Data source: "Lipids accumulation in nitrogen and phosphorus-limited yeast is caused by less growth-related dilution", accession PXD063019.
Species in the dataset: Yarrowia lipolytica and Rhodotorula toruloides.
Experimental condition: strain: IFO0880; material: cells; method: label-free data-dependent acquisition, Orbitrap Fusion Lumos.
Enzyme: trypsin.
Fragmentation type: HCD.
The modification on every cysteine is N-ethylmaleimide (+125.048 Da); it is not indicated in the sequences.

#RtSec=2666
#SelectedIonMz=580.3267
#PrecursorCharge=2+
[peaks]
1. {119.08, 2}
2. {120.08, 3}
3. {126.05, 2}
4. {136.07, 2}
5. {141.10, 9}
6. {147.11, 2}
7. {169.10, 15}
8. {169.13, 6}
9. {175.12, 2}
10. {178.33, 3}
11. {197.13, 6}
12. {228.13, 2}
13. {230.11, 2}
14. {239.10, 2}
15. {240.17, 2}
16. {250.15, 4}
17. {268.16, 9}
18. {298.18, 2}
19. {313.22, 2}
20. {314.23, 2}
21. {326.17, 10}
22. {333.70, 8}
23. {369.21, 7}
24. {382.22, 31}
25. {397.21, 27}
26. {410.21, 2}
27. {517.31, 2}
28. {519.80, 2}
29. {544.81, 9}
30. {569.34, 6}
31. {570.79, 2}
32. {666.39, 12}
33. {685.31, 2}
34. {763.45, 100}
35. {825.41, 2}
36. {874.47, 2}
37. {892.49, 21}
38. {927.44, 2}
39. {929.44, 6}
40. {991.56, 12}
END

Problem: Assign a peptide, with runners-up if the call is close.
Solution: APVEPPPSLPR [confident]

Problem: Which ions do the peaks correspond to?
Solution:
y1: 175.12
y5: 569.34
y6: 666.39
y6 2+: 333.70
y7: 763.45
y7 2+: 382.22
y8: 892.49
y9: 991.56
y10 2+: 544.81
b2: 169.10
b3: 268.16
b4: 397.21
y8-H2O: 874.47
b3-H2O: 250.15
a2: 141.10
a3: 240.17
a4: 369.21
int. PV-CO: 169.13
int. PV: 197.13
int. PSL: 298.18
int. PVE: 326.17

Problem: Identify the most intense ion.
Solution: m/z 763.45 corresponds to y7, i.e. the last 7 residues (PPPSLPR), charge 1+.

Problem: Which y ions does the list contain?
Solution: y1, y5, y6, y7, y8, y9 and y10.